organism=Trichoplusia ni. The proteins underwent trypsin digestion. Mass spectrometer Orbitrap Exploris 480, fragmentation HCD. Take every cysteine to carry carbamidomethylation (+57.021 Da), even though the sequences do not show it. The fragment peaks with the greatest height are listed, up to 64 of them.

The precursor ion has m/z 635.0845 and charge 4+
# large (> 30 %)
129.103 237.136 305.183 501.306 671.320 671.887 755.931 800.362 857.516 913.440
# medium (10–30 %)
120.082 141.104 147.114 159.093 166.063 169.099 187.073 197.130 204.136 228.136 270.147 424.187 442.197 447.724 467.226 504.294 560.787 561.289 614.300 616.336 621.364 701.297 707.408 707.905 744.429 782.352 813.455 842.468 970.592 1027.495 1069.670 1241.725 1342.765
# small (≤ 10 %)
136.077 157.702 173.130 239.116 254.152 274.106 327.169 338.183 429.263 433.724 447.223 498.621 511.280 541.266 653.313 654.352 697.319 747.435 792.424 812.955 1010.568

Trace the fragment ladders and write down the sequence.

From precursor m/z 635.0845 and charge 4+, the neutral mass comes to 2536.309 Da.

y series, read from the C-terminus, beginning at water plus a proton (19.018):
y1 147.114: +128.096 = K
y2 204.136: +57.022 = G
y3 305.183: +101.047 = T
y5 501.306: +196.123 = a gap that could be P + V
y6 616.336: +115.030 = D
y7 744.429: +128.093 = K
y8 857.516: +113.087 = L/I
y9 970.592: +113.076 = L/I
y10 1069.670: +99.078 = V
y12 1241.725: +172.055 = a gap that could be D + G
y13 1342.765: +101.040 = T
What is left from the last y ion to MH+: 1194.55 = an open gap

b ladder, read from the N-terminal end, beginning with a proton (1.007):
b2 237.136: +236.129 = a gap that could be H + V
b3 338.183: +101.047 = T
b4 467.226: +129.043 = E
b5 614.300: +147.074 = F
b6 671.320: +57.020 = G
b7 800.362: +129.042 = E
b8 913.440: +113.078 = L/I
b9 1027.495: +114.055 = N

Between the cleavages of b 1027.495 and y 1342.765, by the precursor mass: 168.06 = an open gap

Together the steps give (236.129 Da)TEFGELN(168.06 Da)T(172.055 Da)VLLKD(196.123 Da)TGK, with each open stretch written as its mass. L stands for leucine or isoleucine, which have the same mass.

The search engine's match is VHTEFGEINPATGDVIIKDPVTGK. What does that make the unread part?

- VH: calculated 236.127, observed 236.129
- PA: calculated 168.090, observed 168.06
- GD: calculated 172.048, observed 172.055
- PV: calculated 196.121, observed 196.123
Peptide mass: 2536.317 Da (calculated).

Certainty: secure
Explained peaks: {"120.08": "immonium F", "129.10": "y1-H2O", "141.10": "internal PA-CO", "147.11": "y1", "169.10": "internal PA", "187.07": "internal GE", "197.13": "internal PV", "204.14": "y2", "228.14": "internal IN", "237.14": "b2", "239.12": "internal HT", "270.15": "internal PAT", "274.11": "internal TGD", "305.18": "y3", "327.17": "internal PATG", "338.18": "b3", "429.26": "y8++", "442.20": "internal PATGD", "467.23": "b4", "501.31": "y5", "504.29": "y15+++", "541.27": "internal PATGDV", "614.30": "b5", "616.34": "y6", "621.36": "y12++", "653.31": "b6-H2O", "671.32": "b6", "671.89": "y13++", "707.41": "y14++", "707.91": "y14++ isotope", "744.43": "y7", "755.93": "y15++", "782.35": "b7-H2O", "800.36": "b7", "812.96": "y16++", "813.46": "y16++ isotope", "857.52": "y8", "913.44": "b8", "970.59": "y9", "1027.50": "b9", "1069.67": "y10", "1241.73": "y12", "1342.77": "y13"}